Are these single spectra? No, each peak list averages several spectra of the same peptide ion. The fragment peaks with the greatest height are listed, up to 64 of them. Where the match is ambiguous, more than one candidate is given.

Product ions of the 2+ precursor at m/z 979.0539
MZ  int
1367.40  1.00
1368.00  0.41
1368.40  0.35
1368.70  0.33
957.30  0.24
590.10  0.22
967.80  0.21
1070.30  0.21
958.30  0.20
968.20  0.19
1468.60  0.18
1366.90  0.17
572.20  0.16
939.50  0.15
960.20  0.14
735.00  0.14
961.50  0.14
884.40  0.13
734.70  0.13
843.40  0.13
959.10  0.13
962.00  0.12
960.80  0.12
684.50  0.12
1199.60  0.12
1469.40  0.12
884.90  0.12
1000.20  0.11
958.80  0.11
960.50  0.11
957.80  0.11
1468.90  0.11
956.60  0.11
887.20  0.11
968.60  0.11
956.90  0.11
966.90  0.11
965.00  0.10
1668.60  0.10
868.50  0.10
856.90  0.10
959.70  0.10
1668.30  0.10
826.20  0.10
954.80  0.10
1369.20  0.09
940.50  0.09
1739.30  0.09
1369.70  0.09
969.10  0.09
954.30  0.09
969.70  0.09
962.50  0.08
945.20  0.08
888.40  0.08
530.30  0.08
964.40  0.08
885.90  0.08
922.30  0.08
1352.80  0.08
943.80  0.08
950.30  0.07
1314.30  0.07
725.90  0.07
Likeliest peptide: LLDFTPAELNSLLQLAAK
Match confidence: 0.99
Modifications: none
Formula: C90H149N21O27
Matched intensity: 35%
Cleavages seen: 10 of 17
Organism: Escherichia coli
Residues whose order the peaks leave open: L2-F4, P6-A7, S11-L12, Q14-L15, A16-K18
Peak assignments:
- 530.30: y5
- 843.40: y8
- 957.30: y9
- 1070.30: y10
- 1199.60: y11
- 1367.40: y13
- 684.50: y13^2
- 1468.60: y14
- 735.00: y14^2
- 922.30: y17^2
- 590.10: b5
- 887.20: b8
- 1000.20: b9
- 1314.30: b12
- 1668.60: b15
- 826.20: y8-NH3
- 725.90: y14-H2O^2
- 572.20: b5-H2O

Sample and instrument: Species: Escherichia coli. Fragmentation mode: CID. Fragment m/z values are accurate only to about 0.5.